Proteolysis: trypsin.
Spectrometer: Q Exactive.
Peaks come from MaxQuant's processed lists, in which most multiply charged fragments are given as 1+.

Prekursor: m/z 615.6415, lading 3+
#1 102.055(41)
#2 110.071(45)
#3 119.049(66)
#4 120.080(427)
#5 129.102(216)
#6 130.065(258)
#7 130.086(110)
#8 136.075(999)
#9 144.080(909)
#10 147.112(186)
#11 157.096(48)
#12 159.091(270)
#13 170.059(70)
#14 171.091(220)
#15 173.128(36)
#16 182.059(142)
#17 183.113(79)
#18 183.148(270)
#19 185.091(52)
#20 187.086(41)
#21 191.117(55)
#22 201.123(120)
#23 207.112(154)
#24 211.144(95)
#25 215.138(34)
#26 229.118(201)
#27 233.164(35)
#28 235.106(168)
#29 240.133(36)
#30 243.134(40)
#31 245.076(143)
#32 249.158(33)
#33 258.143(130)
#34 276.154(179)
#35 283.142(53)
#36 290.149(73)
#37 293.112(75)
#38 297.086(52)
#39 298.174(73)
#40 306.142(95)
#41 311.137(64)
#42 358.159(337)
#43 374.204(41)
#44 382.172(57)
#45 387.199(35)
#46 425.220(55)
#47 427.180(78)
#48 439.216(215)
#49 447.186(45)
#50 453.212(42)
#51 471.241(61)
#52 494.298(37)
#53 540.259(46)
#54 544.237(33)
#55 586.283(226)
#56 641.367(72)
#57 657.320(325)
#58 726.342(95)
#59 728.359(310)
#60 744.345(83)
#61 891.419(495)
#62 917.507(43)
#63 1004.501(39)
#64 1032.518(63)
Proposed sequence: LDELWSPIYAAFYEK - 99%
Modifications: none
Mass error: -0.3 ppm
Share of listed intensity explained: 73%
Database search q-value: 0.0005
Neutral mass: 1843.903 Da
Peaks accounted for:
  102.055 imm(E)
  120.080 imm(F)
  129.102 y1-H2O
  130.086 y1-NH3
  136.075 imm(Y)
  147.112 y1
  157.096 SP-CO internal
  159.091 imm(W)
  183.148 PI-CO internal
  185.091 SP internal
  201.123 a2
  207.112 YA-CO internal
  211.144 PI internal
  215.138 EL-CO internal
  229.118 b2
  235.106 YA internal
  243.134 EL internal
  245.076 DE internal
  258.143 y2-H2O
  276.154 y2
  283.142 FY-CO internal
  290.149 AAF internal
  293.112 YE internal
  298.174 SPI internal
  306.142 YAA internal
  311.137 FY internal
  358.159 b3
  374.204 PIY internal
  382.172 AFY internal
  387.199 LWS internal
  439.216 y3
  453.212 YAAF internal
  471.241 b4
  544.237 DELW internal
  586.283 y4
  657.320 b5
  726.342 b6-H2O
  728.359 y6
  744.345 b6
  891.419 y7
  1004.501 y8